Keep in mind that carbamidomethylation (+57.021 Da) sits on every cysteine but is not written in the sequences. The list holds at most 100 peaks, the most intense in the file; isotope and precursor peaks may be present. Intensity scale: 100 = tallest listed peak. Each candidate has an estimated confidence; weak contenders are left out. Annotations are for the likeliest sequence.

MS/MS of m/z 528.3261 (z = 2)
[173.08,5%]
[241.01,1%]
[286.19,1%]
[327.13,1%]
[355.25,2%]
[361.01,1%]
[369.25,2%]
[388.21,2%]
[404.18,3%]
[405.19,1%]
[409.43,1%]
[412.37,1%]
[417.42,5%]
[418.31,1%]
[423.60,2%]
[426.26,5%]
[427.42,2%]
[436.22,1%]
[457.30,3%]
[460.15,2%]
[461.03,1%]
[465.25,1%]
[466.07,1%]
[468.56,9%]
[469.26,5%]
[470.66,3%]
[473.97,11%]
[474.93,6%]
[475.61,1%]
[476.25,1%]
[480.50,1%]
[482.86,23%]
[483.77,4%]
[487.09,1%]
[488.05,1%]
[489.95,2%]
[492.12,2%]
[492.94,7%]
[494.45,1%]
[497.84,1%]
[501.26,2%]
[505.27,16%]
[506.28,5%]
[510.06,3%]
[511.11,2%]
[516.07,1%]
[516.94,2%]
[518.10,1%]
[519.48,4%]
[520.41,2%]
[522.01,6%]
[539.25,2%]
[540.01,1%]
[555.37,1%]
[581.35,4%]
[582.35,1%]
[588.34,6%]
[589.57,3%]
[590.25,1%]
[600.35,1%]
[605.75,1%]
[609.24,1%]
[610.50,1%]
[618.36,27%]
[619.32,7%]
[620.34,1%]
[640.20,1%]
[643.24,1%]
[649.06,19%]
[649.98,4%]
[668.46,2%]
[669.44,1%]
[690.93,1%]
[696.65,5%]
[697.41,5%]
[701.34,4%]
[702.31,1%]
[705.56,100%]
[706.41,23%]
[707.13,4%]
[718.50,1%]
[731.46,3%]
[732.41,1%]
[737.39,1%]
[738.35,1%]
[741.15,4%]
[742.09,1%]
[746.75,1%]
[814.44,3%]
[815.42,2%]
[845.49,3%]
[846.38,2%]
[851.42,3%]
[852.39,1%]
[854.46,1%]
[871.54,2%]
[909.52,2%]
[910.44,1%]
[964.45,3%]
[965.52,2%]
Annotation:
588.34  y5
701.34  y6
814.44  y7
492.94  y9(2+)
468.56  b5
581.35  b6
668.46  a7
519.48  parent-H2O(2+)
582.35  b6 iso1
702.31  y6 iso1
815.42  y7 iso1
Proposed peptide: AAVLLLDNVK (prob. 0.90)
Chemical formula: C48H86N12O14
Theoretical neutral mass: 1054.6386 Da
Precursor mass error: -0.9 ppm
Share of listed intensity explained: 10%
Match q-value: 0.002
Order not fixed by the main ion series: A2-V3, D7-K10

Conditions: Cleaved with trypsin. MS/MS fragmentation: CID. MS2 resolution: low (0.5 m/z tolerance).